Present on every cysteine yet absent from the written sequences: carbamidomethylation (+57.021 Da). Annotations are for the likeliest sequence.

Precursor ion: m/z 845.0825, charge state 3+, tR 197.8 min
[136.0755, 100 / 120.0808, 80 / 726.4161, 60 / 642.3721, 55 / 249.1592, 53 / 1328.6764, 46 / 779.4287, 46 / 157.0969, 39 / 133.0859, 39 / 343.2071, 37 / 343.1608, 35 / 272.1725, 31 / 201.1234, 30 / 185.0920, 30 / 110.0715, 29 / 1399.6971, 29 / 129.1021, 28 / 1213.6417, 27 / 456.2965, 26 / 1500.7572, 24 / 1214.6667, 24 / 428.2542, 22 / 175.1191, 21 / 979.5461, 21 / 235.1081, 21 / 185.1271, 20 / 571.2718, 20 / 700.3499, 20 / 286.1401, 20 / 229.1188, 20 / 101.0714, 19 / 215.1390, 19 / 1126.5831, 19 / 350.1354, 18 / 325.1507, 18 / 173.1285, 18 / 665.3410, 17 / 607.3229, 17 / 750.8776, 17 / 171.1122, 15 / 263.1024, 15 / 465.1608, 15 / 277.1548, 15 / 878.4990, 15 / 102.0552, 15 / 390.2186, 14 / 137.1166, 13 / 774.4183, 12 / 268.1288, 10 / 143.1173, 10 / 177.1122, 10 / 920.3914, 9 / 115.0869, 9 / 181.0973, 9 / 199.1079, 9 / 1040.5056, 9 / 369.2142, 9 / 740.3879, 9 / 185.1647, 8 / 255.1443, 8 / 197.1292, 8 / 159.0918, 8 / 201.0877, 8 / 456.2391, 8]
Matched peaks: 175.1191 y1 | 272.1725 y2 | 343.2071 y3 | 456.2965 y4 | 642.3721 y5 | 779.4287 y6 | 390.2186 y6(2+) | 878.4990 y7 | 979.5461 y8 | 1213.6417 y10 | 607.3229 y10(2+) | 1328.6764 y11 | 1399.6971 y12 | 700.3499 y12(2+) | 1500.7572 y13 | 750.8776 y13(2+) | 185.0920 b2 | 286.1401 b3 | 343.1608 b4 | 456.2391 b5 | 571.2718 b6 | 920.3914 b9 | 255.1443 y2-NH3 | 268.1288 b3-H2O | 325.1507 b4-H2O | 157.0969 a2 | 143.1173 int. GI-CO | 171.1122 int. GI | 173.1285 int. TV-CO | 181.0973 int. PT-H2O | 185.1271 int. IA | 197.1292 int. IT-H2O | 199.1079 int. PT | 201.1234 int. TV | 215.1390 int. IT | 229.1188 int. ID | 235.1081 int. FS | 263.1024 int. DF | 350.1354 int. DFS | 369.2142 int. PTGI | 465.1608 int. DFSD | 110.0715 Imm-H | 120.0808 Imm-F | 159.0918 Imm-W
Possible sequences:
#1 SPTGIDFSDITAN[Deamidated]SFTVHWIAPR - secure
Modified residues: deamidation on N13 | Formula: C115H169N29O36 | Error: -1.1 ppm | Matched intensity: 67% | Bonds covered: 18 of 22 | Protein: Fibronectin (FN1, P02751) | Residues: 1451-1473 | Taxon: Homo sapiens

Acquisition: This sample is of Homo sapiens origin. Sample conditions: material: breast tumour tissue (FFPE) spiked with super-SILAC mix. How were the ions fragmented? By HCD.